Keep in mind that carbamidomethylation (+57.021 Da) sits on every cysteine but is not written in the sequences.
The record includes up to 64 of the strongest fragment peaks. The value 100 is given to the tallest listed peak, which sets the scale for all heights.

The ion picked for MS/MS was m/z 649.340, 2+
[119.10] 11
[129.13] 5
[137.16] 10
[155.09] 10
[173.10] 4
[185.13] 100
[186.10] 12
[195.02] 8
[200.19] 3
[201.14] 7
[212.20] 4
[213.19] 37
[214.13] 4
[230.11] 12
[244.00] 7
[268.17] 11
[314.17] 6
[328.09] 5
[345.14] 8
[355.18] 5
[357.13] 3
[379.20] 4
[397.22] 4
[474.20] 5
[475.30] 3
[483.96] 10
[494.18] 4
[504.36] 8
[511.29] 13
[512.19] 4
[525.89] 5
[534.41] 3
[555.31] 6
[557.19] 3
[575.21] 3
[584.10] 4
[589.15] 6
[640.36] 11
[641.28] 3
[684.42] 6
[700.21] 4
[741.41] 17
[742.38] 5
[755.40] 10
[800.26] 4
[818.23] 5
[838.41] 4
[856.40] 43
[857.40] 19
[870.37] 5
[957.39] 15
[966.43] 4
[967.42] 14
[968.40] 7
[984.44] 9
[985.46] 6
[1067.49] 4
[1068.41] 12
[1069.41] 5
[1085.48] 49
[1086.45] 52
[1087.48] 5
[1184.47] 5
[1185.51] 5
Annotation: {"y(1)": 155.09, "y(2)": 268.17, "y(3)": 397.22, "y(4)": 511.29, "y(6)": 741.41, "y(7)": 856.40, "y(8)": 984.44, "y(9)": 1085.48, "b(2)": 213.19, "b(3)": 314.17, "b(5)": 557.19, "y(1)-H2O": 137.16, "y(3)-H2O": 379.20, "y(4)-NH3": 494.18, "y(7)-H2O": 838.41, "y(8)-H2O": 966.43, "y(8)-NH3": 967.42, "y(8)-H2O^2": 483.96, "y(9)-H2O": 1067.49, "y(9)-NH3": 1068.41, "a(2)": 185.13, "y(4)+i": 512.19, "y(6)+i": 742.38, "y(7)+i": 857.40, "y(8)-NH3+i": 968.40, "y(8)+i": 985.46, "y(9)-NH3+i": 1069.41}
Assignment: LVTQDTENELK[+8.0142]
Estimated confidence: very strong, 99%
Formula: C48[13C]6H92N12[15N]2O22; Matched intensity: 60%; Backbone bonds with an ion: 8 of 10; Measured neutral mass: 1296.665 Da

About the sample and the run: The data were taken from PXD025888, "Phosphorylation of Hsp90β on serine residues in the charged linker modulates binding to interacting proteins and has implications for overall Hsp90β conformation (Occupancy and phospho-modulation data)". The sample was obtained from Homo sapiens. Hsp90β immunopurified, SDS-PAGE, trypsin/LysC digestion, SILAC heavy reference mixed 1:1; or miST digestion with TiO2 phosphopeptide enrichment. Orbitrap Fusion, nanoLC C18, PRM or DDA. The mass spectrometer used for acquisition was Orbitrap Fusion. MS2 resolution: low (0.5 m/z tolerance).